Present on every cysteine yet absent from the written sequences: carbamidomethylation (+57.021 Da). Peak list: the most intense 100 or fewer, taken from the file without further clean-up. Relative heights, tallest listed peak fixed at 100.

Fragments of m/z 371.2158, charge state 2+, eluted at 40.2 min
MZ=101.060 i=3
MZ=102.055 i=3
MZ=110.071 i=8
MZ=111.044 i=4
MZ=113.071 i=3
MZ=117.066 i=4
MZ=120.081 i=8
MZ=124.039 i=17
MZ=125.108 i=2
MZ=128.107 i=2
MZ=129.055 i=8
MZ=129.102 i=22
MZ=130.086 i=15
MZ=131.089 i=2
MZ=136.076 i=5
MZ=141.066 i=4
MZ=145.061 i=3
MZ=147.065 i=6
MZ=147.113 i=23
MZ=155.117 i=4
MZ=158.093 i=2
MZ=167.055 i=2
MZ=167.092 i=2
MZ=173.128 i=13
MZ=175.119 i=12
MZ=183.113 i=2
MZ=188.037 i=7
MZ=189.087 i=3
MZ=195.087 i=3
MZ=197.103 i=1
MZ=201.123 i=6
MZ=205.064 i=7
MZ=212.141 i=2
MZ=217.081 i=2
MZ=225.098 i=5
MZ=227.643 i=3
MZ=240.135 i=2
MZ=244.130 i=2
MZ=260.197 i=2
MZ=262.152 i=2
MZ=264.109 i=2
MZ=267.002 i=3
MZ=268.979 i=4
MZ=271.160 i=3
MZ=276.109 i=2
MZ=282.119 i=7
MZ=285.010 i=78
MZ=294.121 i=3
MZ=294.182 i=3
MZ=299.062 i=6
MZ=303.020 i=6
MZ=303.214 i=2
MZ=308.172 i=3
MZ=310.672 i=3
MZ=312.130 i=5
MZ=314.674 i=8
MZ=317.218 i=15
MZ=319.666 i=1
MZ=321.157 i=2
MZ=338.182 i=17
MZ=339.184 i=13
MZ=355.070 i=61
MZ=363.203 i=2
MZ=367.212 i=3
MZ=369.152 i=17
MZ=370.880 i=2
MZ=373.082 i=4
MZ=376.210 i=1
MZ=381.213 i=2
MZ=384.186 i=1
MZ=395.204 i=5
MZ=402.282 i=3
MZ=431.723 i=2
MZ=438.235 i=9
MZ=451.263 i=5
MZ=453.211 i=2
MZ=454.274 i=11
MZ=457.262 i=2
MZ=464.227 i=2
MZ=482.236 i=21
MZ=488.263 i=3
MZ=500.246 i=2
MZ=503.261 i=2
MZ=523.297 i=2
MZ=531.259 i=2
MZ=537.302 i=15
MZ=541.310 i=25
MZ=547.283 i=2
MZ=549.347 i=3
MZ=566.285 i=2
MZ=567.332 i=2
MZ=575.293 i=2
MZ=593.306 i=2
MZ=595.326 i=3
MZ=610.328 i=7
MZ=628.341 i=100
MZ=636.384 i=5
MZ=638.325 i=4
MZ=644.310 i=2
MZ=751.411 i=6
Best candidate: LSSHGIK
Estimated confidence: 99%
Other candidates: none
Mods: none
Molecular formula: C32H56N10O10
Calculated monoisotopic mass: 740.4181 Da
Precursor mass error: -1.4 ppm
Matched intensity: 45%
Cleavages seen: 6 of 6
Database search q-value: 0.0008
Source protein: Mitochondrial inner membrane protein OXA1 (OXA1, P39952)
Species: Saccharomyces cerevisiae
Neutral mass: 740.417 Da
Stretches of unproven order: none
Peak identities:
  110.07 Imm-H
  129.10 y1-H2O
  130.09 y1-NH3
  131.09 y1-NH3 isotope
  147.11 y1
  173.13 a2
  183.11 b2-H2O
  201.12 b2
  227.64 y4++
  260.20 y2
  262.15 y5-H2O++
  264.11 internal SHG-H2O
  271.16 y5++
  282.12 internal SHG
  294.12 internal SSH-H2O
  308.17 internal HGI
  312.13 internal SSH
  314.67 y6++
  317.22 y3
  369.15 internal SSHG
  395.20 internal SHGI
  454.27 y4
  464.23 b5-H2O
  482.24 b5
  523.30 y5-H2O
  541.31 y5
  595.33 b6
  610.33 y6-H2O
  628.34 y6

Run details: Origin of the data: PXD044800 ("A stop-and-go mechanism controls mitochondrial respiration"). The sample under study is from Saccharomyces cerevisiae. Experimental condition: material: mitochondria. Protein digestion was performed with trypsin. The spectra were recorded on Orbitrap Exploris 480.